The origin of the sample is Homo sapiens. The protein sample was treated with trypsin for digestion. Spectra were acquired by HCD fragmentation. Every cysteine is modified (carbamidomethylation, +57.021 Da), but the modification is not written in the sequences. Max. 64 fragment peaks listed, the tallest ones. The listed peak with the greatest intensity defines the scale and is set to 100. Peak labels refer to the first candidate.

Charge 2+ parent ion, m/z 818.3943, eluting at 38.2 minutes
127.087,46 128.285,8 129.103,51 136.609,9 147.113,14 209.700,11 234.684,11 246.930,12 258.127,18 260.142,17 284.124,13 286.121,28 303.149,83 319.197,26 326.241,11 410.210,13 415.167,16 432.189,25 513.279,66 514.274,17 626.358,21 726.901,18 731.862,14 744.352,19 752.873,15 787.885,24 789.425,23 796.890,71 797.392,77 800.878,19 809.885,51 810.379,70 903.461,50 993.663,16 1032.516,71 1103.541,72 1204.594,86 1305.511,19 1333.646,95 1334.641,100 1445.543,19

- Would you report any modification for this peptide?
  Yes, the following: carbamylation on the N-terminus.

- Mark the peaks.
  y1-H2O at 129.103, y1 at 147.113, b2-NH3 at 286.121, b2 at 303.149, y3 at 319.197, b3-NH3 at 415.167, b3 at 432.189, y5 at 513.279, y6 at 626.358, y7 at 789.425, prec-NH3^2+ at 809.885, y8 at 903.461, y9 at 1032.516, y10 at 1103.541, y11 at 1204.594, y12 at 1333.646, y12 isotope at 1334.641

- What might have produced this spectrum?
  (carb)-MKETAENYLGHTAK - high

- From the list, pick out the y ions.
  y1, y3, y5, y6, y7, y8, y9, y10, y11 and y12.

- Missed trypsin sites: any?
  n = 1; after K2.